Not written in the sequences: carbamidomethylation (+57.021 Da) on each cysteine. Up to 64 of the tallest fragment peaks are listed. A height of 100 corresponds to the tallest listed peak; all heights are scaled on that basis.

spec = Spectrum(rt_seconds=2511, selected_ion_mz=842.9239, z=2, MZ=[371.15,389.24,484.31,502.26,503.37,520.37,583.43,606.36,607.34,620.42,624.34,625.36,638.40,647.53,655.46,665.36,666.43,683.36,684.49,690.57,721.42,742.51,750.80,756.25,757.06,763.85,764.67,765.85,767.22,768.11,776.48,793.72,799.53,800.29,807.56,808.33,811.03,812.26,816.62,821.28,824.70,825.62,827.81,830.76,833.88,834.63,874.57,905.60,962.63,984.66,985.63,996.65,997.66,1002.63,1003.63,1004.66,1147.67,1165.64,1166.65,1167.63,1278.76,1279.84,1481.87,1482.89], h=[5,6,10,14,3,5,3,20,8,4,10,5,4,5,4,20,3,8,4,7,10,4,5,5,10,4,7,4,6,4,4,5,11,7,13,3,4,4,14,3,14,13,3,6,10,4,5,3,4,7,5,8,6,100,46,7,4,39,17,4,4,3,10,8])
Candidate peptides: {"SAFTLYPAIDMRN(deam)GK": "high, 95%"}
Mods: deamidation on N13
Theoretical neutral mass: 1683.8290 Da
Precursor mass error: +2.5 ppm
Explained intensity: 61%
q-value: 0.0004
Protein: 1-(5-phosphoribosyl)-5-[(5-phosphoribosylamino)methylideneamino] imidazole-4-carboxamide isomerase (hisA, O35006)
Location: 2-16
Species: Bacillus subtilis
Order not fixed by the main ion series: A2-F3, A8-I9, M11-N13, G14-K15
Peak labels: b4-H2O = 389.24; b5-H2O = 502.26; b5 = 520.37; y10^2+ = 583.43; y5 = 606.36; y5 isotope = 607.34; a6 = 655.46; b6-H2O = 665.36; b6 = 683.36; b6 isotope = 684.49; y12^2+ = 690.57; y6 = 721.42; y14^2+ = 799.53; prec-H2O^2+ = 833.88; y8 = 905.60; y9-H2O = 984.66; y9 = 1002.63; y9 isotope = 1003.63; y10-H2O = 1147.67; y10 = 1165.64; y10 isotope = 1166.65; y11 = 1278.76; y11 isotope = 1279.84; b13 = 1481.87; b13 isotope = 1482.89

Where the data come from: The biological source of the sample is Bacillus subtilis subsp. subtilis str. 168. Experimental condition: strain: 168 trp+; material: cells (intracellular proteins); extract: Lys-C digest; method: LTQ Orbitrap Elite, CID. Which fragmentation method? CID. MS2 resolution: low (0.5 m/z tolerance).